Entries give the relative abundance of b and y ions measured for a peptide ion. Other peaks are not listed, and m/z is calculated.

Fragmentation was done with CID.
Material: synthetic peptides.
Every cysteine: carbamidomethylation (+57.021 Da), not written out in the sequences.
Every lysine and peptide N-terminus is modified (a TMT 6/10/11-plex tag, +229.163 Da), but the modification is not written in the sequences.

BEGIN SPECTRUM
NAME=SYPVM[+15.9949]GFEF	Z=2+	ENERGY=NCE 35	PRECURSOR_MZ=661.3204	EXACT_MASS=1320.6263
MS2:
295.1288, 999 "y2"
317.2022, 18 "b1"
442.1973, 35 "y3"
480.2656, 298 "b2"
499.2187, 88 "y4"
646.2542, 298 "y5"
676.3867, 333 "b4"
823.4221, 263 "b5"
842.3753, 210 "y7"
880.4436, 123 "b6"
1027.5120, 491 "b7"
1156.5546, 70 "b8"
END SPECTRUM

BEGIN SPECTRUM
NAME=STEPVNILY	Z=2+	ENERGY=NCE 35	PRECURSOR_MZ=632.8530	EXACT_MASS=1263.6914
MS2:
295.1652, 363 "y2"
547.2925, 227 "b3"
718.4134, 182 "y6"
743.4137, 91 "b5"
857.4566, 227 "b6"
970.5406, 999 "b7"
END SPECTRUM

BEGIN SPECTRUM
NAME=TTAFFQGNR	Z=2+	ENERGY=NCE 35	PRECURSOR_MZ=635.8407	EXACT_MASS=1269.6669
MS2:
237.6246, 30 "y4²⁺"
289.1619, 20 "y2"
311.1588, 30 "y5²⁺"
331.2179, 270 "b1"
346.1833, 90 "y3"
432.2656, 260 "b2"
474.2419, 140 "y4"
503.3027, 549 "b3"
621.3104, 260 "y5"
650.3711, 999 "b4"
768.3787, 509 "y6"
797.4395, 719 "b5"
839.4158, 490 "y7"
925.4981, 729 "b6"
940.4636, 939 "y8"
982.5195, 240 "b7"
1096.5625, 470 "b8"
END SPECTRUM

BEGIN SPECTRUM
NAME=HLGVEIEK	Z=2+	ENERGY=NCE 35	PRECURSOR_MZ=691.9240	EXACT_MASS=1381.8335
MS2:
367.2291, 420 "b1"
376.2757, 240 "y1"
452.2711, 70 "y6²⁺"
480.3132, 360 "b2"
504.2898, 30 "b7²⁺"
505.3183, 150 "y2"
508.8131, 10 "y7²⁺"
537.3347, 120 "b3"
618.4024, 290 "y3"
636.4031, 240 "b4"
747.4450, 290 "y4"
765.4457, 220 "b5"
846.5134, 90 "y5"
878.5297, 90 "b6"
903.5349, 999 "y6"
1007.5723, 180 "b7"
1016.6190, 380 "y7"
END SPECTRUM